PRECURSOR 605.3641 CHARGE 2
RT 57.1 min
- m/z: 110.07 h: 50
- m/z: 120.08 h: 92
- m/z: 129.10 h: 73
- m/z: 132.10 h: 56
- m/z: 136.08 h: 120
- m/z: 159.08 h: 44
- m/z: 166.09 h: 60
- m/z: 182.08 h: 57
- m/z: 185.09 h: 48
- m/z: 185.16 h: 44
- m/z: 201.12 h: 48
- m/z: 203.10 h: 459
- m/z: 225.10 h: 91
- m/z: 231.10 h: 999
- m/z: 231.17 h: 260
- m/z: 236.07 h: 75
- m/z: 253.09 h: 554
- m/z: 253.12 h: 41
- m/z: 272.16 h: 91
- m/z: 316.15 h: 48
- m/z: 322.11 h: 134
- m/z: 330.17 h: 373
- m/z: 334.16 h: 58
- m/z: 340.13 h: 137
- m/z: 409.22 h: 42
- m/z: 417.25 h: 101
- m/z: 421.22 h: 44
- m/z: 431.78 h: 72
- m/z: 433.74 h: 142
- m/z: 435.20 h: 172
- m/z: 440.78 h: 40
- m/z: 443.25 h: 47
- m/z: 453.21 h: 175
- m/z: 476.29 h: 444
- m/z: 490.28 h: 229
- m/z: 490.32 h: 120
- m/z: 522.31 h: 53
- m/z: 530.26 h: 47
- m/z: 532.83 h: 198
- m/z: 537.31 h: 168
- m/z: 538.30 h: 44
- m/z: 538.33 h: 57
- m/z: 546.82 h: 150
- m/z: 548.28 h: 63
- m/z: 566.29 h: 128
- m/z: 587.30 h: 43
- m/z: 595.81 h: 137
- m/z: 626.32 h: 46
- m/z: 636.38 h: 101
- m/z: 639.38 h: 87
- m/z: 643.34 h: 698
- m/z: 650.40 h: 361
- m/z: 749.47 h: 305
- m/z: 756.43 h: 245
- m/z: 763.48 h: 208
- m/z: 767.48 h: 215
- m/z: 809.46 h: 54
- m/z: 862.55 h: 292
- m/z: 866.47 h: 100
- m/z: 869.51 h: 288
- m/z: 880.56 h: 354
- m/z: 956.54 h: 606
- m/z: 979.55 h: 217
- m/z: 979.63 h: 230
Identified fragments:
y2+ +LV 231.17
y5+ +HGL 538.33
y6+ +T 639.38
y7+ +K 767.48
y8+ +L 880.56
y8++ 440.78
y9+ +V 979.63
y9++ 490.32
b2+ +TE 231.10
b3+ +V 330.17
b4+ +L 443.25
b7+ +KTH 809.46
b8+ +G 866.47
b8++ 433.74
b9+ +L 979.55
b9++ 490.28
b10++ +L 546.82
y7-H2O+ 749.47
y8-H2O+ 862.55
y8-H2O++ 431.78
a2+ 203.10
internal-THGL 409.22
H immonium 110.07
Proposed sequence: TEVLKTHGLLV (confident)
Monoisotopic mass: 1208.7129 Da | Mass error: +0.6 ppm | Backbone bonds with an ion: 9 of 10 | Organism: Homo sapiens | Order not fixed by the main ion series: T1-E2
Another precursor seems to contribute: DHSLIPEERL (2+, m/z 604.82): y1+ 132.10, b2+ 253.09, b3+ 340.13, y3+ 417.25, b4+ 453.21, b5+ 566.29, y5+ 643.34, y6+ 756.43, y7+ 869.51, y8+ 956.54

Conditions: Sample origin: Homo sapiens. Sample details: extract: HLA-I bound peptides (immunoprecipitation). Protease treatment was omitted before the peptides were measured. For these measurements the instrument was Orbitrap Fusion Lumos and fragmentation was done by HCD.